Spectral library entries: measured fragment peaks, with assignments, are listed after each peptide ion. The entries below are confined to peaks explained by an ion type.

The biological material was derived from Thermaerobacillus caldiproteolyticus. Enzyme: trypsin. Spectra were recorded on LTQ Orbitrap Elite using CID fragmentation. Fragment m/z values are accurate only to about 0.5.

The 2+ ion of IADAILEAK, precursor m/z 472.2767
185.04	22	b(2)
218.03	7	y(2)
300.09	8	b(3)
329.17	4	y(3)-18
347.12	9	y(3)
371.21	10	b(4)
460.23	21	y(4)
461.28	4	y(4) iso1
463.22	6	parent-18^2
484.23	7	b(5)
573.34	17	y(5)
574.34	4	y(5) iso1
597.44	8	b(6)
644.37	13	y(6)
645.54	4	y(6) iso1
726.50	5	b(7)
759.42	100	y(7)
760.56	37	y(7) iso1
830.43	21	y(8)
831.46	7	y(8) iso1
Reliability: 99%